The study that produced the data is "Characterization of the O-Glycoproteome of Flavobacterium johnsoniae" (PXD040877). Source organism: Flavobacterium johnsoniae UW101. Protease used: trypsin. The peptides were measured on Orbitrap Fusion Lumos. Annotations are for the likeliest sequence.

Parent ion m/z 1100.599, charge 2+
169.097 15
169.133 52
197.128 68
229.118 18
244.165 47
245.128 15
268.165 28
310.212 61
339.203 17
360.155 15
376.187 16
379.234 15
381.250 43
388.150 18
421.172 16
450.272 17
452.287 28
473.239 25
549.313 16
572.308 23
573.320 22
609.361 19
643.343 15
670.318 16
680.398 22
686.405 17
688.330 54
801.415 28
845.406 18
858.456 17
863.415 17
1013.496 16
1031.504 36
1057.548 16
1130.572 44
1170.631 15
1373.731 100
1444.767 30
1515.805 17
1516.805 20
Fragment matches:
244.17  y2 +PK
573.32  y5 +TEV
686.41  y6 +I
858.46  y8 +GD
1373.73  y13
1444.77  y14 +A
1515.81  y15 +A
229.12  b2 +LD
376.19  b3 +F
473.24  b4 +P
572.31  b5 +V
268.17  int PAV
310.21  int PVL
339.20  int APAV
360.16  int DFP
381.25  int PVLA
421.17  int TFGD
452.29  int PVLAA
1516.81  y15 iso1
Peptide call: LDFPVLAAPAVTFGDITEVPK
ID confidence: firm, 99%
Chemical formula: C104H162N22O30; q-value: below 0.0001; Neutral mass: 2199.183 Da